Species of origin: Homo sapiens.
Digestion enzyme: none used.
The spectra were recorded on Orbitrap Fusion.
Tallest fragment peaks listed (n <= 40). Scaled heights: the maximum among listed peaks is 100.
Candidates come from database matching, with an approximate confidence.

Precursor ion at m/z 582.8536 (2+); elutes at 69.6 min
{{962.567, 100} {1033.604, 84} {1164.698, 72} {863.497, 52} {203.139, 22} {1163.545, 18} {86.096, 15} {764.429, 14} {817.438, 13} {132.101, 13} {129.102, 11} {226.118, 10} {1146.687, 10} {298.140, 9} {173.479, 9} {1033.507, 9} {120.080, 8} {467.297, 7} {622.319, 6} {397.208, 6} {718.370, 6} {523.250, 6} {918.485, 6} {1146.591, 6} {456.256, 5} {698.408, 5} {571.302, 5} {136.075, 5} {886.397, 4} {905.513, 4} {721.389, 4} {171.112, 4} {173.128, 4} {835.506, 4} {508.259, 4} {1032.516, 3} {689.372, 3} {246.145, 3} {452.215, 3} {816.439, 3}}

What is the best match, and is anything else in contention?
KLPQPEAVVAL (0.99)

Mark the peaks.
86.096 (Imm-L/I) | 132.101 (y1) | 171.112 (AV internal) | 203.139 (y2) | 226.118 (PQ internal) | 298.140 (PEA internal) | 397.208 (PEAV internal) | 452.215 (PQPE internal) | 467.297 (b4) | 523.250 (PQPEA internal) | 622.319 (PQPEAV internal) | 698.408 (y7) | 764.429 (b7) | 835.506 (a8) | 863.497 (b8) | 905.513 (y9-H2O) | 962.567 (b9) | 1033.604 (b10) | 1164.698 (parent)

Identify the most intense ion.
You are looking at b9 at m/z 962.567, which corresponds to the first 9 residues (KLPQPEAVV), charge 1+.

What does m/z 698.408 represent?
The identity of the m/z 698.408 peak is y7: the last 7 residues (PEAVVAL), charge 1+.

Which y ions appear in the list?
y1, y2 and y7.